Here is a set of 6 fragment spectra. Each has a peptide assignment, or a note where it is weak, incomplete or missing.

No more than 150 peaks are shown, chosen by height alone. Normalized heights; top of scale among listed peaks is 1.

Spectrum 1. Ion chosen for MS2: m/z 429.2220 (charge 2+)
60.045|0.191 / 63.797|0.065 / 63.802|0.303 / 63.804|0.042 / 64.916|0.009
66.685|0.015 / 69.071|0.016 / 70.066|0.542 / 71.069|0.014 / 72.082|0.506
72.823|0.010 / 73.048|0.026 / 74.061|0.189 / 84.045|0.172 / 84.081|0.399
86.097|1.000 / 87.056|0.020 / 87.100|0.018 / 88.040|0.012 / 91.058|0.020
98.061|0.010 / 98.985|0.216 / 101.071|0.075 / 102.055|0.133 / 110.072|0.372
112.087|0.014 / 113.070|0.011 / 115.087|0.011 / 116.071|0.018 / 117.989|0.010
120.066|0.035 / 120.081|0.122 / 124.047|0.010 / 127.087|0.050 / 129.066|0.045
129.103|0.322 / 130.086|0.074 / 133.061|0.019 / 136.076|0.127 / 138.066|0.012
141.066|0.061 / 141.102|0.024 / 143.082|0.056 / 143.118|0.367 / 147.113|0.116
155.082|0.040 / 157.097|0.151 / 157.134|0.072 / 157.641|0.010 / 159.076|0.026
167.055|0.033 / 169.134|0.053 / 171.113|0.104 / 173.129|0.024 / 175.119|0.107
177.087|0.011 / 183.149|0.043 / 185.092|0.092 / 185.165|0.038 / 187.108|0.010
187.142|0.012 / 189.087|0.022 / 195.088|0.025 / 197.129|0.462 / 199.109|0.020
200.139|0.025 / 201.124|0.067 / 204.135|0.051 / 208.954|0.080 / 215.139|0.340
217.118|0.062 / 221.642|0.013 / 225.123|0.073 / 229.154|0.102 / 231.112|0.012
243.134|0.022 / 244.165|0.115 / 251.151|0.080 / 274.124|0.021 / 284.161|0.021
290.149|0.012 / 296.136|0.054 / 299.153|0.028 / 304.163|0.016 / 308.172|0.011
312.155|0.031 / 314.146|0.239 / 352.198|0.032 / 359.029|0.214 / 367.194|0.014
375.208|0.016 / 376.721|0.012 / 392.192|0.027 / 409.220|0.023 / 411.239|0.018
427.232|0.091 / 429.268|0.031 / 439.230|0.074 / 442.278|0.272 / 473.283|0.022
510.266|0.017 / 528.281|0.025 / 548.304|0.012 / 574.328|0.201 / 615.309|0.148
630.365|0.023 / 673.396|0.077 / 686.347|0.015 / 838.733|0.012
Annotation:
60.05 imm(S)
74.06 imm(T)
84.05 imm(E-H2O)
86.10 imm(L/I)
87.10 imm(L/I) 13C
102.06 a1
110.07 imm(H)
120.07 y1
159.08 y2-H2O
177.09 y2
215.14 a2
225.12 b2-H2O
243.13 b2
296.14 y3-H2O
299.15 y6-H2O++
308.17 LHG internal
312.16 b3-H2O
314.15 y3
352.20 TLH internal
409.22 y4-H2O
427.23 y4
439.23 STLH internal
510.27 y5-H2O
528.28 y5
615.31 y6
Potential peptides:
1. ELSTLHGT	probable, 95%
Calculated monoisotopic mass: 856.4290 Da
Precursor error: +0.5 ppm

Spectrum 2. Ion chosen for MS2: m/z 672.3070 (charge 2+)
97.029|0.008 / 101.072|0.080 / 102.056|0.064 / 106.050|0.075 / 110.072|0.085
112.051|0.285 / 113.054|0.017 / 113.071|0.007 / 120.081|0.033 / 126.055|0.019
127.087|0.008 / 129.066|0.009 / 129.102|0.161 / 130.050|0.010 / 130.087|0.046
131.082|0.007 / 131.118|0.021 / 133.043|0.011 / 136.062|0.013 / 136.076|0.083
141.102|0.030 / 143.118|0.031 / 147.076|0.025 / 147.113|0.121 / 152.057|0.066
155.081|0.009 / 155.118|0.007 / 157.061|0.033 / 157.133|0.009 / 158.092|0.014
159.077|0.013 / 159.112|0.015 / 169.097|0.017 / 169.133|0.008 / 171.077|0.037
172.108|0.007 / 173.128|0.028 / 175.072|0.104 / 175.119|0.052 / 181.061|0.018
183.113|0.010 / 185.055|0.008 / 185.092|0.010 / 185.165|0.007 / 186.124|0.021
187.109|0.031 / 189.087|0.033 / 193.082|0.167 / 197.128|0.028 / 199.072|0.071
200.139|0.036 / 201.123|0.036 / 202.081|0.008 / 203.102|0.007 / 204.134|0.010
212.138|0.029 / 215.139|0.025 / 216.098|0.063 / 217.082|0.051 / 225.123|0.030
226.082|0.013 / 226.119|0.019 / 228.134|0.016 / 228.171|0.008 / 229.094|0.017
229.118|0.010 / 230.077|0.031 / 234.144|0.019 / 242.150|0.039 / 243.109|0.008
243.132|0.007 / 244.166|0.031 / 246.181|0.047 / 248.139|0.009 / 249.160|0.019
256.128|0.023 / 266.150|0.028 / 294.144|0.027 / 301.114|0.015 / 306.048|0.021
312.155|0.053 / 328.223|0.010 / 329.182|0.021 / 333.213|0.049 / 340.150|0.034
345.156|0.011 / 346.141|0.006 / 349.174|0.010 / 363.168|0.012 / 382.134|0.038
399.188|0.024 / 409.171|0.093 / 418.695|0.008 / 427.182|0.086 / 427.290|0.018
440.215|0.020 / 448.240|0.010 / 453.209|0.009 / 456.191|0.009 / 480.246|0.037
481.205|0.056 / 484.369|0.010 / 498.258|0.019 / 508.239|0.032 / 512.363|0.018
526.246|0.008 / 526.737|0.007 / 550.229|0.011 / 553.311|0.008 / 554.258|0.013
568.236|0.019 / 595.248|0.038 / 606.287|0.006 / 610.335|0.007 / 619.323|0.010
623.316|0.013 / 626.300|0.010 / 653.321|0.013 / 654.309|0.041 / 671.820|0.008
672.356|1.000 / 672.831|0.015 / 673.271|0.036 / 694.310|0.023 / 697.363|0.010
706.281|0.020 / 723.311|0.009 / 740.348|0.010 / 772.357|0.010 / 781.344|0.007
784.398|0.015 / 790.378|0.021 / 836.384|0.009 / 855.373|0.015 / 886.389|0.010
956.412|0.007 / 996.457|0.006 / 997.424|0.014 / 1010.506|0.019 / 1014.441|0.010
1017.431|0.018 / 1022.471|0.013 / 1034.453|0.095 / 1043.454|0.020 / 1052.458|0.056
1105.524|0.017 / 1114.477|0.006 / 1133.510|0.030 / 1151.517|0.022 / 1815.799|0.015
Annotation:
101.07 imm(Q)
102.06 a1
106.05 y1
110.07 imm(H)
175.07 y2-H2O
189.09 a2
193.08 y2
199.07 b2-H2O
217.08 b2
312.16 b3-H2O
329.18 SLQ internal
382.13 HED internal
440.22 b4-H2O
481.21 VHED internal
526.74 b9++
554.26 b5-H2O
653.32 b6-H2O
654.31 b6-NH3
772.36 y7
790.38 b7-H2O
886.39 y8
997.42 y9-NH3
1014.44 y9
1034.45 b9-H2O
1052.46 b9
1133.51 b10-H2O
1151.52 b10
Potential peptides:
1. ESLQNVHEDVSS	probable, 90%
Calculated monoisotopic mass: 1342.6001 Da
Precursor error: -0.5 ppm

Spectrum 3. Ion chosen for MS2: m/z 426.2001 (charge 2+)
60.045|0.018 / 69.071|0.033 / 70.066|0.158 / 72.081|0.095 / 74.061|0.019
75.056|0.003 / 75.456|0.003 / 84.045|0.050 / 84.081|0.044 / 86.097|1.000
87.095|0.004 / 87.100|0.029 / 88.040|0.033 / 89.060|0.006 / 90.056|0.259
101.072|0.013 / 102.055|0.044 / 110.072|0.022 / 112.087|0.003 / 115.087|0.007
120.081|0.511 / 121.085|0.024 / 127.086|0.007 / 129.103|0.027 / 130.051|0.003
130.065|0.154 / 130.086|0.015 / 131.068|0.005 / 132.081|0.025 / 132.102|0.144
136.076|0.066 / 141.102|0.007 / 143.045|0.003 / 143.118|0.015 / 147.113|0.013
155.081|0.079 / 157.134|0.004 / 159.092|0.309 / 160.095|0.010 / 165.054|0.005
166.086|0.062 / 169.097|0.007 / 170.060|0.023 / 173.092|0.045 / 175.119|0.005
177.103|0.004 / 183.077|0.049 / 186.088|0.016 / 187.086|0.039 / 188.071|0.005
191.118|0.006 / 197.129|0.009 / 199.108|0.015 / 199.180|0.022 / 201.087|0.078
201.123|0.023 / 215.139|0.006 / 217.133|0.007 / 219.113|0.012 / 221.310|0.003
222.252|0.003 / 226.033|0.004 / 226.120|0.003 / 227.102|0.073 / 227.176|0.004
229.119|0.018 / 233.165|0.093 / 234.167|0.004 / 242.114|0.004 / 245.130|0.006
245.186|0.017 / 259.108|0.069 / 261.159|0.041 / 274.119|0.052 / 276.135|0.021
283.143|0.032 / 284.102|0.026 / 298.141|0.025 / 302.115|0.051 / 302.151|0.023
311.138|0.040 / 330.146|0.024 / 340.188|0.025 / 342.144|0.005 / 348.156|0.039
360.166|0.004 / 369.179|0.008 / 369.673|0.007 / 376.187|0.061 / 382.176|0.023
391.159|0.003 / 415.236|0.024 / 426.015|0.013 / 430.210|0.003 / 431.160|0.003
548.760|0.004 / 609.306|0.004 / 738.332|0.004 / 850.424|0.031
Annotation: none made
Potential peptides: no confident match

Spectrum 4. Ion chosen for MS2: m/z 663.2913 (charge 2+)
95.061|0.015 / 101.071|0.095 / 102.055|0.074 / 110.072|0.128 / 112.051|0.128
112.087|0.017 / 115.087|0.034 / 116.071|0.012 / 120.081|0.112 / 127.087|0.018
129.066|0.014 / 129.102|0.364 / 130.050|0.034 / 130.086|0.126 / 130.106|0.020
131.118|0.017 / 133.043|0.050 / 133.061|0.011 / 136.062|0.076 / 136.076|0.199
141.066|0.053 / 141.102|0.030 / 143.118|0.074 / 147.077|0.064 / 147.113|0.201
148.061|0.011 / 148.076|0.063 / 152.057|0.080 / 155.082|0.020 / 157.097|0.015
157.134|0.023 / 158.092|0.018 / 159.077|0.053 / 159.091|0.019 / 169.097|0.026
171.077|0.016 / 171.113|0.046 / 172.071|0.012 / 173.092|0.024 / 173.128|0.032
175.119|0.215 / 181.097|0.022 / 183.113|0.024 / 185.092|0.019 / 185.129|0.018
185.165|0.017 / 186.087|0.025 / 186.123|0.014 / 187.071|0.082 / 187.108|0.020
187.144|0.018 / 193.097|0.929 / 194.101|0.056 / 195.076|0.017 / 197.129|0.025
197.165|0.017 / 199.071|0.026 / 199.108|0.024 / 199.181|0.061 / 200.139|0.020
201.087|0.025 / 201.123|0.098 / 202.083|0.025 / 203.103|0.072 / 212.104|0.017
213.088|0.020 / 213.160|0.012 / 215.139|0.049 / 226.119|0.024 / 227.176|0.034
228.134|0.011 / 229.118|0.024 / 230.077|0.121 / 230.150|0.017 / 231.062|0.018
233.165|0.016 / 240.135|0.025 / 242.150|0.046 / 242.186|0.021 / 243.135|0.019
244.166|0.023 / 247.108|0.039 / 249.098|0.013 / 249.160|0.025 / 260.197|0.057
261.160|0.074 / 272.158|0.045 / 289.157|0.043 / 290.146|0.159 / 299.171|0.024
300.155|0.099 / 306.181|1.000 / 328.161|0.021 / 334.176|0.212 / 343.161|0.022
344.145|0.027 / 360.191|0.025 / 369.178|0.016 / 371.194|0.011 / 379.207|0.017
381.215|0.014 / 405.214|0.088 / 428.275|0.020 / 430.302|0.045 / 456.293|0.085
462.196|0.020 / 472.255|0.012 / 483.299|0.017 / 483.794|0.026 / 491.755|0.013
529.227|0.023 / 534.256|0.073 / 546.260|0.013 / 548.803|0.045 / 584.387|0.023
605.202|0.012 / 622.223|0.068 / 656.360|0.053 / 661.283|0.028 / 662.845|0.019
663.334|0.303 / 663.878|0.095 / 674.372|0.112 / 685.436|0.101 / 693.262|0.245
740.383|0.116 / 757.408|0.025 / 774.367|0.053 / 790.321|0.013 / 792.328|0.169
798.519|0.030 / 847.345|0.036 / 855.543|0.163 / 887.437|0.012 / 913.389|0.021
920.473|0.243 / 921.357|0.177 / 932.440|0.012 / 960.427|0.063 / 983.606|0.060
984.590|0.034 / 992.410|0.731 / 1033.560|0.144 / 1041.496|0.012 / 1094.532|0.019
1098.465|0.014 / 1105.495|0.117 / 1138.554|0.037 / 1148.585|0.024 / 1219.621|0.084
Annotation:
102.06 imm(E)
112.09 imm(R-NH3)
133.04 imm(C(cam))
136.08 imm(Y)
143.12 VA-CO internal
157.13 LA-CO internal
158.09 y1-NH3
171.11 VA internal
173.09 AE-CO internal
175.12 y1
185.13 LA internal
193.10 a1
194.10 a1 13C
201.09 AE internal
201.12 EV-CO internal
229.12 EV internal
231.06 DD internal
290.15 y2
300.16 AEV internal
306.18 a2
334.18 b2
371.19 AEVA internal
405.21 b3
462.20 y4
534.26 b4
605.20 y5-NH3
622.22 y5
693.26 y6
792.33 y7
992.41 y9
1105.50 y10
Potential peptides:
1. (+57.02)-YLAEVAC(+57.02)GDDR	probable, 85%
2. anything else	outside chance, 15%
Calculated monoisotopic mass: 1324.5718 Da
Precursor error: -2.8 ppm

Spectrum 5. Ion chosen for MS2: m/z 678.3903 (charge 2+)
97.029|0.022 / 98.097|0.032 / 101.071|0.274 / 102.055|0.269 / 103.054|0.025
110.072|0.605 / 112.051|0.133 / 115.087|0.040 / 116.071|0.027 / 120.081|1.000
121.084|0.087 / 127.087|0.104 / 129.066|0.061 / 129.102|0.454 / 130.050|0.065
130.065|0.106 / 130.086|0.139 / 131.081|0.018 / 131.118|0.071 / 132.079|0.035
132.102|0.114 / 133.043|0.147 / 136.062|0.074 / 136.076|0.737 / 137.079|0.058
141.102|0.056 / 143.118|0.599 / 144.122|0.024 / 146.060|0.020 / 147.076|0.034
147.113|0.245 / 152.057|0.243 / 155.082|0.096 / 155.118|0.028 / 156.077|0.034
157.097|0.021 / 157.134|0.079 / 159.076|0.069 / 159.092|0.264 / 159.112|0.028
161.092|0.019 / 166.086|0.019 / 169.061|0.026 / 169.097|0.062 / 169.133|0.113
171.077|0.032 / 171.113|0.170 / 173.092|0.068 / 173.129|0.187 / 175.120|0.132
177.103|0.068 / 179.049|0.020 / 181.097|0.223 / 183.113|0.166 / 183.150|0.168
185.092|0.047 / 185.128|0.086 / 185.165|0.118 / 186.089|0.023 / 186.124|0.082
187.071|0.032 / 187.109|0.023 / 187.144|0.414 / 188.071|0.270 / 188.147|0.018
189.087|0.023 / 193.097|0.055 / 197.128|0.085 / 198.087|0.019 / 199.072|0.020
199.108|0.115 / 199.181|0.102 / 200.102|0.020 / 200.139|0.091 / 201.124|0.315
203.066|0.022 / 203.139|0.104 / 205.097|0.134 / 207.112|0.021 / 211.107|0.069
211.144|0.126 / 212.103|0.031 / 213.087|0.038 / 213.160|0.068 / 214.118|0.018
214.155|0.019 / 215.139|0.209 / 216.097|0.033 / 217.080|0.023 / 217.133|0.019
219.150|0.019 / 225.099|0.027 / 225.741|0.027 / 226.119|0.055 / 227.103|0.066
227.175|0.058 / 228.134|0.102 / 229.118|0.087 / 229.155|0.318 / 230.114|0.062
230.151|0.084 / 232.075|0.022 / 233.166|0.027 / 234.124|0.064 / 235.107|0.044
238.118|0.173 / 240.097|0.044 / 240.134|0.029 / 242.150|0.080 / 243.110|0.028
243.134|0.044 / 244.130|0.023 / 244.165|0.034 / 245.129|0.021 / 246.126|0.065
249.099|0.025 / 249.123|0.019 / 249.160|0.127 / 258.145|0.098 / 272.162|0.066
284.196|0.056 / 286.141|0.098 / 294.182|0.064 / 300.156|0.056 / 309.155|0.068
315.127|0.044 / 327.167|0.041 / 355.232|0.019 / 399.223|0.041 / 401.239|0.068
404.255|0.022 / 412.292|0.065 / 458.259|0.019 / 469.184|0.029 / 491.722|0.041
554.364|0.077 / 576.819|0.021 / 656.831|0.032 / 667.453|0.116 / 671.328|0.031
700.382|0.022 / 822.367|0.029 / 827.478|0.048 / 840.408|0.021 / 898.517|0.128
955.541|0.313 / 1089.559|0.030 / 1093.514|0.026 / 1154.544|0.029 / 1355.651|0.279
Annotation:
132.10 y1
133.04 imm(C(cam))
169.10 b2-NH3
185.13 y2-H2O
186.12 b2
203.14 y2
401.24 y4
412.29 b4
458.26 y5
554.36 b6
667.45 b7
827.48 b8
898.52 b9
955.54 b10
Potential peptides:
1. KGLIAAIC(+57.02)AGPTAL	probable, 90%
Calculated monoisotopic mass: 1354.7643 Da
Precursor error: +1.3 ppm

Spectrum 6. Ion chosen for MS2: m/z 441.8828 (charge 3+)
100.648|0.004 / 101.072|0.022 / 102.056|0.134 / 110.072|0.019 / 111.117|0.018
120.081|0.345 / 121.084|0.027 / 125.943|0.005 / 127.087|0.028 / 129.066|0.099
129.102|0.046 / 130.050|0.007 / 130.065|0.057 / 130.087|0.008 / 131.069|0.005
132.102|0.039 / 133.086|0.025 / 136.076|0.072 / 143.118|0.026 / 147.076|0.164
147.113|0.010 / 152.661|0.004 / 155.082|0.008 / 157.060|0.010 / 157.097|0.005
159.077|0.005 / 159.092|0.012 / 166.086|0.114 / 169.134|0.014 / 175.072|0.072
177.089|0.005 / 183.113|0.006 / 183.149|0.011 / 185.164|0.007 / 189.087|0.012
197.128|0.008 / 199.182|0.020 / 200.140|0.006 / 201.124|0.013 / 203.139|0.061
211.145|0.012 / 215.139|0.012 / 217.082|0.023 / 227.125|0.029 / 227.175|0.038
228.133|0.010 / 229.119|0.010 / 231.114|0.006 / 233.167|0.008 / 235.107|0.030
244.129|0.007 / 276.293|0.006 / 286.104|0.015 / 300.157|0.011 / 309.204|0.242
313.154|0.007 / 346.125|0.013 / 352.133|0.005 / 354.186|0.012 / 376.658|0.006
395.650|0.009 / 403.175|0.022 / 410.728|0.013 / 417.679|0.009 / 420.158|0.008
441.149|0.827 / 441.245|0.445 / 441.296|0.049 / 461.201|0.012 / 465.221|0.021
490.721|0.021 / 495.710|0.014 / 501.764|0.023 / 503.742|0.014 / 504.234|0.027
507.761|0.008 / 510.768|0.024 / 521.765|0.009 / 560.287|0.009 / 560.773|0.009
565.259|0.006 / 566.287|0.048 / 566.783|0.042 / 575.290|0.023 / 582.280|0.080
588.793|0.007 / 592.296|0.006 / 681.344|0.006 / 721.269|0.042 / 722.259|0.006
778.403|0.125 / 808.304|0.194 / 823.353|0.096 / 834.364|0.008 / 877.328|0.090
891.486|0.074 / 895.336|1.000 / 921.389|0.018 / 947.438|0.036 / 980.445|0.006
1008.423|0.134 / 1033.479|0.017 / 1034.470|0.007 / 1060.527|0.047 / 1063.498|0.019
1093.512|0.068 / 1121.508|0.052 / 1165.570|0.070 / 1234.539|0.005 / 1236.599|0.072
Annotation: none made
Potential peptides: unknown

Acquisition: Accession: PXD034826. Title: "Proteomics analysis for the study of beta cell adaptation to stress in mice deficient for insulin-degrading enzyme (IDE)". The sample is from Mus musculus. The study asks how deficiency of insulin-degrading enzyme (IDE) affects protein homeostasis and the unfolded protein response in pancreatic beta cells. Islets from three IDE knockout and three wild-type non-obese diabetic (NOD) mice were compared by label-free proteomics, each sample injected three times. Protein cleavage by trypsin. Acquired on timsTOF. Charge deconvolution was applied to those fragments whose charge was readable.